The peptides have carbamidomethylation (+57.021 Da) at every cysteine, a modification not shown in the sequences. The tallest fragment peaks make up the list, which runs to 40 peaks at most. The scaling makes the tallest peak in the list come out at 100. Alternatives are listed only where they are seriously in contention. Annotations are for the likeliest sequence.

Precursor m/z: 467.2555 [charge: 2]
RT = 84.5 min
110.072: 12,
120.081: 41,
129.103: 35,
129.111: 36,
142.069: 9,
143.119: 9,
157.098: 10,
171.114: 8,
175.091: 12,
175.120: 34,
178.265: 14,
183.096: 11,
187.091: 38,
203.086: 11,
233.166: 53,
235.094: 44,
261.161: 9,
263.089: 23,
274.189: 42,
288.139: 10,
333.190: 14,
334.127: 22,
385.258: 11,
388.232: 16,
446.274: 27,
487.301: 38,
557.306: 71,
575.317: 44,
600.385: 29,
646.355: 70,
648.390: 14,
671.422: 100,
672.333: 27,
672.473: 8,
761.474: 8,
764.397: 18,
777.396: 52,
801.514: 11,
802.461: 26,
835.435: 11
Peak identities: 175.12 [y1], 388.23 [y3], 487.30 [y4], 600.39 [y5], 671.42 [y6], 802.46 [y7], 263.09 [b2], 334.13 [b3], 235.09 [a2]
Proposed sequence: MMALVVNR - 99%
Modifications: none | Monoisotopic mass: 932.4936 Da | Precursor mass error: +3.1 ppm | Species: Rhizobium etli | Order not shown by the fragments: V6-N7
Apparently also in the isolation window: GVMAELTGR (2+, m/z 467.25): 157.10 [b2], 288.14 [b3], 333.19 [y3], 446.27 [y4], 575.32 [y5], 646.36 [y6], 777.40 [y7]

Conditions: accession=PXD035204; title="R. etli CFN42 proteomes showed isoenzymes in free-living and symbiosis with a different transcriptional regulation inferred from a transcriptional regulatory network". Origin (species): Rhizobium etli CFN 42. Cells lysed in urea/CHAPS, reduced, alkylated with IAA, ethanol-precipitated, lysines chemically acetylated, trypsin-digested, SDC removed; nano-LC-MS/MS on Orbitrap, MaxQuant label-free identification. Sample conditions: strain: CFN42; material: bacteroids from root nodules; setting: symbiosis with Phaseolus vulgaris; time: 18 days post-inoculation. Proteolysis: trypsin. Run on LTQ, fragmented with HCD.